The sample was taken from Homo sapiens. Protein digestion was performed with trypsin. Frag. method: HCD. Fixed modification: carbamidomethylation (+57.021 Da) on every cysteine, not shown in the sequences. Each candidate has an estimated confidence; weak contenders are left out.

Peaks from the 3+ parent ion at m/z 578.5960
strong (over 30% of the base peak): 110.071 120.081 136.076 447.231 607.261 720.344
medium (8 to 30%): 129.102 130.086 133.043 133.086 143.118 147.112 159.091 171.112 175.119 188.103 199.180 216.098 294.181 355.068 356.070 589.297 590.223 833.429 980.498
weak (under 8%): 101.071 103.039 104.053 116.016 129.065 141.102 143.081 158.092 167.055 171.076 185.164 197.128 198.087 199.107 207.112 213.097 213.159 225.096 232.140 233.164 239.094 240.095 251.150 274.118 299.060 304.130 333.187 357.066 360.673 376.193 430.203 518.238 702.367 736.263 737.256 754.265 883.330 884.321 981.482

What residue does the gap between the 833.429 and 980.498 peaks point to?
The spacing of 147.069 matches phenylalanine (F), whose residue mass is 147.068.

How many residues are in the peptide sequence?
Its length is 15 residues.

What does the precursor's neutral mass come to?
1732.766 Da, found by subtracting 1.00728 from the m/z and multiplying the difference by 3.

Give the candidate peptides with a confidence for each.
NTYGTGCFLLCNTGR
Assignment confidence: 0.99

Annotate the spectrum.
imm F 120.081, imm C(cam) 133.043, imm Y 136.076, y1-NH3 158.092, y1 175.119, a2 188.103, b2-H2O 198.087, b2 216.098, y2 232.140, y3 333.187, y6^2 360.673, y4-NH3 430.203, y4 447.231, y5 607.261, y6 720.344, b7-NH3 737.256, y7 833.429, b8-H2O 883.330, b8-NH3 884.321, y8 980.498

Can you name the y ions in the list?
y1, y2, y3, y4, y5, y6, y7 and y8.

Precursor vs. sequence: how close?
That is an error of 0.0 ppm, since the calculated m/z is 578.5960.